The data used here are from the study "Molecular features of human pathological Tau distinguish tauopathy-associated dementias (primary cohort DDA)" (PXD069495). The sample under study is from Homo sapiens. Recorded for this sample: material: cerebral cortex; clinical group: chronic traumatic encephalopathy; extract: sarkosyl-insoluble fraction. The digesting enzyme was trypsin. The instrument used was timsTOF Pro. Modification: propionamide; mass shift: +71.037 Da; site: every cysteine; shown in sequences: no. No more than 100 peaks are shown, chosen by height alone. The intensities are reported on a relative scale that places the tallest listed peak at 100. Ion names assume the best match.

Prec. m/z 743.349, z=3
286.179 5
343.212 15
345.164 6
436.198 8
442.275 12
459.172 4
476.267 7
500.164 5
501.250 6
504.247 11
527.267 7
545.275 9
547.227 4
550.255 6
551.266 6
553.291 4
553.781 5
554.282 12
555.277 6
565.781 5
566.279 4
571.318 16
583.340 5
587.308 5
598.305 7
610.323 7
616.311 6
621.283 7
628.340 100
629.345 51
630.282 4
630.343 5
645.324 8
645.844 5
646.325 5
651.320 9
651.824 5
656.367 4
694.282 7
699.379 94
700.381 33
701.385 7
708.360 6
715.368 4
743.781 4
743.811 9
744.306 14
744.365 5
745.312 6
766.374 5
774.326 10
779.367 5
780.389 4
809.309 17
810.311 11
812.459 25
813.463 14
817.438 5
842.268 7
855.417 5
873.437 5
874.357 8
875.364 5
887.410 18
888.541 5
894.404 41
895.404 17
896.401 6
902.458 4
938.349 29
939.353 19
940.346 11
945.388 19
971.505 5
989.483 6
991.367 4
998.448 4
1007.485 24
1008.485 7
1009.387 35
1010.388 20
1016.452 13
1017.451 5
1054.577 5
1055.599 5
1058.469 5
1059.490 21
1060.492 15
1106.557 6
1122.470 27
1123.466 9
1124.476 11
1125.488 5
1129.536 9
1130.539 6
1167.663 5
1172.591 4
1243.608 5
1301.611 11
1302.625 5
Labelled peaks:
y3 436.198
y5 694.282
y6 809.309
y7 938.349
y8 1009.387
y9 1122.470
b3 345.164
b5 545.275
b6 616.311
b7 779.367
b8 894.404
b9 1007.485
b10 1106.557
y4-H2O 547.227
y5-CH4SO 630.282
y6-CH4SO 745.312
y7-CH4SO 874.357
y8-CH4SO 945.388
y8-H2O 991.367
y9-CH4SO 1058.469
b5-H2O 527.267
b6-H2O 598.305
b9-H2O 989.483
y6 13C 810.311
y7-CH4SO 13C 875.364
b8 13C 895.404
b8 13C2 896.401
y7 13C 939.353
b9 13C 1008.485
y8 13C 1010.388
y9 13C 1123.466
y9 13C2 1124.476
y9 13C3 1125.488
Top hit: CVALSAYDLVLAEDEEM(+15.99)NR, probability 0.99
Elemental formula: C93H150N24O35S2; Monoisotopic mass: 2227.0137 Da; Cleavages seen: 12 of 18; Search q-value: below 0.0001; From protein: Guanine nucleotide-binding protein G(i) subunit alpha-2 (GNAI2, P04899); Location: 225-243; Species: Homo sapiens; Cleavage: one end was not made by the enzyme; Stretches of unproven order: C1-A3, L4-S5, M17-R19